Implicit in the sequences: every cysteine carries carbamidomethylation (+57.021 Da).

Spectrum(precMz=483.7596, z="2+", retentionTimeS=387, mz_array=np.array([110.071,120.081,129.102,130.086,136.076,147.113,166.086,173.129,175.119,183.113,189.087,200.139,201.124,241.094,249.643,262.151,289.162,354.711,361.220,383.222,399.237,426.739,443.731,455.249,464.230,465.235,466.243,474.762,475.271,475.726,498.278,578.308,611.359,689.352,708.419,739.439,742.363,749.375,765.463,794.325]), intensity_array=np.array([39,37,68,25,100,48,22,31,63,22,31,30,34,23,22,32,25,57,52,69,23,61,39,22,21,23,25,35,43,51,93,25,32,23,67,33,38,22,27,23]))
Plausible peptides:
1. GGSGPLHVSR	confident
Mods: none
Theoretical neutral mass: 965.5043 Da
Matched intensity: 39%
Cleavages seen: 9 of 9
Order not shown by the fragments: none
Annotation:
| m/z | ion |
|---|---|
| 175.119 | y1 |
| 262.151 | y2 |
| 361.220 | y3 |
| 498.278 | y4 |
| 611.359 | y5 |
| 708.419 | y6 |
| 354.711 | y6^2 |
| 383.222 | y7^2 |
| 426.739 | y8^2 |
| 455.249 | y9^2 |
| 241.094 | b4-H2O |
| 110.071 | imm(H) |

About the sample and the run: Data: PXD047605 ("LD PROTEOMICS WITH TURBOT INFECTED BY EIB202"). Species: Scophthalmus maximus. The sample: material: liver lipid droplets; time: 48 hours post-injection; treatment: PBS injection (control). Protease: trypsin. The peptide ions were fragmented by HCD; the mass spectrometer was Q Exactive HF.